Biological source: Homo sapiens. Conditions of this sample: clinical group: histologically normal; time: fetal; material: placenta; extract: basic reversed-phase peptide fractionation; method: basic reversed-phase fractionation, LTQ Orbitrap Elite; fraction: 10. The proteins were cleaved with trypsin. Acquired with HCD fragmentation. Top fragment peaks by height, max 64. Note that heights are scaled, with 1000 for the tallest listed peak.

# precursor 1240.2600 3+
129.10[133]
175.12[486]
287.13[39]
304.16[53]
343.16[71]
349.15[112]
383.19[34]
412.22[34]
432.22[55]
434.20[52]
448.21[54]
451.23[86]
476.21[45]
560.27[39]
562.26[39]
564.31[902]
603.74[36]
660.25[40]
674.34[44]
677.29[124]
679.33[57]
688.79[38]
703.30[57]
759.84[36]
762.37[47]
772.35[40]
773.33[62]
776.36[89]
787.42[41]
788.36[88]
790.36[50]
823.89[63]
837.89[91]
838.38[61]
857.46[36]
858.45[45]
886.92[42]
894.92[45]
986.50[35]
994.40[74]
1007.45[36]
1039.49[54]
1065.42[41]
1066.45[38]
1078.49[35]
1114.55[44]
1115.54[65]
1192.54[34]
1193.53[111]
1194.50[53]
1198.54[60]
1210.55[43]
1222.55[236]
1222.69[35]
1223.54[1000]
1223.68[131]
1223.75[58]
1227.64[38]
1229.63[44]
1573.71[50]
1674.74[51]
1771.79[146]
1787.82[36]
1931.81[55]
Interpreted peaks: y1 175.12; b12 1193.53; b17(2+) 837.89; b16(2+) 788.36; y9 1115.54; b14(2+) 703.30; y3 432.22; y2 304.16; y7 858.45; y5 674.34; y6 787.42; y2-NH3 287.13; b10 1007.45; b15(2+) 759.84; b11 1078.49; b4 412.22
Hits:
#1 KAPDAGGC[Carbamidomethyl]LHADPDLGVLC[Carbamidomethyl]PTGC[Carbamidomethyl]QLQEALLQ[Deamidated]QER (fair, 75%)
#2 none of these (speculative, 25%)
Neutral mass: 3717.758 Da